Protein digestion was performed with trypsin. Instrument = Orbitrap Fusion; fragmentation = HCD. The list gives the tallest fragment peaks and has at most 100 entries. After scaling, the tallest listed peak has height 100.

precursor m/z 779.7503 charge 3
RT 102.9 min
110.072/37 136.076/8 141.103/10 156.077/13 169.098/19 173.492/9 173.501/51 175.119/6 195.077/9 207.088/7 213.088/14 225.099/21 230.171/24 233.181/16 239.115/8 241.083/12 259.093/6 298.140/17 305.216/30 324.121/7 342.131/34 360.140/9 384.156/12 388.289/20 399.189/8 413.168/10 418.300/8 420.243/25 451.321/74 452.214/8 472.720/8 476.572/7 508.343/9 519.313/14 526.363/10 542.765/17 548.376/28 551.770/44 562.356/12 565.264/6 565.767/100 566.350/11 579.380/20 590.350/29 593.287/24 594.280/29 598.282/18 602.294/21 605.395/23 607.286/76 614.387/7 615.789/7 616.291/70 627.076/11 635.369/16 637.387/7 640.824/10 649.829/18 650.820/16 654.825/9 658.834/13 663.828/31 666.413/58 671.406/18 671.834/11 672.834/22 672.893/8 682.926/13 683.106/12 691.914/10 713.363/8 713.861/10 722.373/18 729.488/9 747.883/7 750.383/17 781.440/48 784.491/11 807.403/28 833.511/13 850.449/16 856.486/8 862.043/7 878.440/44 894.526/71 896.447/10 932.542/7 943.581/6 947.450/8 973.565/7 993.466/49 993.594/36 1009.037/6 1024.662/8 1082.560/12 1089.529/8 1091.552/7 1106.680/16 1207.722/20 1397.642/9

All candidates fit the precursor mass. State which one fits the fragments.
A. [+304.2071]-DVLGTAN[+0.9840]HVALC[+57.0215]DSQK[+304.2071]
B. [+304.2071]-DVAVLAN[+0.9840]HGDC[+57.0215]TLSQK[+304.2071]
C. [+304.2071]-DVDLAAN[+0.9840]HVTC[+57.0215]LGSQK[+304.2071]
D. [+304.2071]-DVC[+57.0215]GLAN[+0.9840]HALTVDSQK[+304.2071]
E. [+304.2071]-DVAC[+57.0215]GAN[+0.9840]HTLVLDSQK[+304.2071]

(E)
Counting the matched b and y ions gives 6 for A, 6 for B, 5 for C, 6 for D and 20 for E.

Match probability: 0.99
Labelled peaks: 110.072 is imm H | 239.115 is internal HT | 305.216 is tag ion | 420.243 is b1 | 451.321 is y1 | 519.313 is b2 | 562.356 is a3 | 565.767 is b8++ | 579.380 is y2 | 590.350 is b3 | 607.286 is b9-H2O++ | 616.291 is b9++ | 663.828 is b10-H2O++ | 666.413 is y3 | 672.834 is b10++ | 672.893 is y9++ | 713.363 is b11-H2O++ | 713.861 is b11-NH3++ | 722.373 is b11++ | 750.383 is b4 | 781.440 is y4 | 807.403 is b5 | 850.449 is a6 | 878.440 is b6 | 894.526 is y5 | 993.466 is b7 | 993.594 is y6 | 1106.680 is y7 | 1207.722 is y8